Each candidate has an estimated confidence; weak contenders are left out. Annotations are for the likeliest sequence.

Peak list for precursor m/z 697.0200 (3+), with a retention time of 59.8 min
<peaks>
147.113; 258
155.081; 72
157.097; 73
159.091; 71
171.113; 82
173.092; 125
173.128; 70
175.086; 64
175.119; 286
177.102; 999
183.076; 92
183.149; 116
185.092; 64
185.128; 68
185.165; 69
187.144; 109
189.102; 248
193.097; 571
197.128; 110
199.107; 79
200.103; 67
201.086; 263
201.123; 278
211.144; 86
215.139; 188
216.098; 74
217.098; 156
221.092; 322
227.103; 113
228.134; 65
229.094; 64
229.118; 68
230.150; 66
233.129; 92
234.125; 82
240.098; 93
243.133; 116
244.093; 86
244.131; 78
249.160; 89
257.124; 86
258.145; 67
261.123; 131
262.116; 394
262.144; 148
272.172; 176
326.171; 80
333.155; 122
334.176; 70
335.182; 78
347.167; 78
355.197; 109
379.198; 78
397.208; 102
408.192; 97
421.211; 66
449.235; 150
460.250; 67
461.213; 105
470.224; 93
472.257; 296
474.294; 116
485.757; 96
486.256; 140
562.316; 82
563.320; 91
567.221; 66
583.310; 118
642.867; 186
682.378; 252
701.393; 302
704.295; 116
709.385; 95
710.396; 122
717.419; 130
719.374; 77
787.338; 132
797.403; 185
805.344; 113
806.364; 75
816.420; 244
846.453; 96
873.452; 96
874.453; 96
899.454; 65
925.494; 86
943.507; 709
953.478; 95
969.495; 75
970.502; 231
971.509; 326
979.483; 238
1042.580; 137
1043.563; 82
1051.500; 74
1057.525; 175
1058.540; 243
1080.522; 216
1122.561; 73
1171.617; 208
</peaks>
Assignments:
mz,ion
147.113,y1+
177.102,a1+
234.125,a2+
244.131,y2-H2O+
257.124,int GAQ
262.116,b2+
262.144,y2+
326.171,int EVP
333.155,b3+
355.197,int PEK
461.213,b4+
470.224,int PEKD
472.257,y8++
474.294,y4+
486.256,int EKDL
583.310,int PEKDL
682.378,int PEKDLV
704.295,b6+
717.419,y6+
787.338,b7-H2O+
805.344,b7+
846.453,y7+
925.494,y8-H2O+
943.507,y8+
1042.580,y9+
1171.617,y10+
Peptide: [Carbamidomethyl]-FGAQQDTIEVPEKDLVDK
Probability correct: 75%
Neutral mass: 2088.038 Da

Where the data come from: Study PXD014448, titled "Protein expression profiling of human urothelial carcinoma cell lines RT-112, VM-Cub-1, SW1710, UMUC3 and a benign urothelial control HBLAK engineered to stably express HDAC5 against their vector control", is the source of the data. The sample derives from Homo sapiens. The sample: strain: UM-UC-3; material: cultured cells; genotype: empty vector control; health: urothelial carcinoma; medium: DMEM GlutaMAX with 10% fetal calf serum. The protease here was trypsin. Fragment spectra were generated by HCD and measured on Q Exactive.